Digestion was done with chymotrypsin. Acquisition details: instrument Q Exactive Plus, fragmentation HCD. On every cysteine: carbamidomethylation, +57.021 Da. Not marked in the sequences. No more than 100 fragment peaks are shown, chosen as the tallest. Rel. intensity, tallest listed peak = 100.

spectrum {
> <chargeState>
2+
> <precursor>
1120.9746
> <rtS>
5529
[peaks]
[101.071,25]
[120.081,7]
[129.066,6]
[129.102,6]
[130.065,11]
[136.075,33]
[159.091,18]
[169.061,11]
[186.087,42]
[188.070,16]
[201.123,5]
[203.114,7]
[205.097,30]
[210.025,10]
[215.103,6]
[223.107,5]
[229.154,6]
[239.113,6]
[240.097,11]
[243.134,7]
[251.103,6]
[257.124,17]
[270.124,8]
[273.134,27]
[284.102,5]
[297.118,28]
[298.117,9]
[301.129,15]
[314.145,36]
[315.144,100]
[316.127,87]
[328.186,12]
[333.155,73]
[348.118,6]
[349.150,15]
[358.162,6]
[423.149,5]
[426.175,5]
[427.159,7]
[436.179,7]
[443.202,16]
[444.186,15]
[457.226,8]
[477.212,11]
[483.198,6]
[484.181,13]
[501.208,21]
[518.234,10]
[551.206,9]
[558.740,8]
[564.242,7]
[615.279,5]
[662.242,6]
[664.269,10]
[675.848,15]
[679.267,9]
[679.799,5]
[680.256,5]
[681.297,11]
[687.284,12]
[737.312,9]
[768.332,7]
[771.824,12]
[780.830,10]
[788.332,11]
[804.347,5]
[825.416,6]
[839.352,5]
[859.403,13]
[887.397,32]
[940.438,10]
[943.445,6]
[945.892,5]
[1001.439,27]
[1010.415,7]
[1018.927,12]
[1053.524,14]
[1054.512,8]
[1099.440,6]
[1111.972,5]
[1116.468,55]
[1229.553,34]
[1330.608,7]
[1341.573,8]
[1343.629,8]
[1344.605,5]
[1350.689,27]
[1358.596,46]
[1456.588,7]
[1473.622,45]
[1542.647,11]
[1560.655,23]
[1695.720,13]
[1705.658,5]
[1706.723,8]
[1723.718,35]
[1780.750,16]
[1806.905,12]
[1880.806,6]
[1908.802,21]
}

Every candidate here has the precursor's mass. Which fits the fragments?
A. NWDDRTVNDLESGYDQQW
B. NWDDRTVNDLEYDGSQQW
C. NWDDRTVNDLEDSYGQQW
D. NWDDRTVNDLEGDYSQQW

Candidate C.

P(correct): 99%
Peak assignments: 101.071 is Imm-Q | 136.075 is Imm-Y | 159.091 is Imm-W | 186.087 is int GQ | 201.123 is int TV | 205.097 is y1 | 223.107 is int SY-CO | 243.134 is int LE | 251.103 is int SY | 257.124 is int QQ | 273.134 is a2 | 284.102 is b2-NH3 | 301.129 is b2 | 314.145 is int GQQ | 315.144 is y2-H2O | 316.127 is y2-NH3 | 333.155 is y2 | 349.150 is int YGQ | 358.162 is int DLE | 423.149 is int DSYG | 436.179 is int SYGQ | 443.202 is y3-H2O | 444.186 is y3-NH3 | 501.208 is y4-NH3 | 518.234 is y4 | 558.740 is b9^2+ | 615.279 is b10^2+ | 664.269 is y5-NH3 | 679.799 is b11^2+ | 681.297 is y5 | 687.284 is b5 | 737.312 is b12^2+ | 768.332 is y6 | 771.824 is b13-H2O^2+ | 780.830 is b13^2+ | 788.332 is b6 | 859.403 is a7 | 887.397 is b7 | 945.892 is b16-H2O^2+ | 1001.439 is b8 | 1010.415 is b17-NH3^2+ | 1018.927 is b17^2+ | 1099.440 is b9-NH3 | 1111.972 is precursor-H2O^2+ | 1116.468 is b9 | 1229.553 is b10 | 1330.608 is a11 | 1341.573 is b11-NH3 | 1358.596 is b11 | 1456.588 is b12-NH3 | 1473.622 is b12 | 1542.647 is b13-H2O | 1560.655 is b13 | 1695.720 is a14 | 1723.718 is b14 | 1780.750 is b15 | 1880.806 is a16 | 1908.802 is b16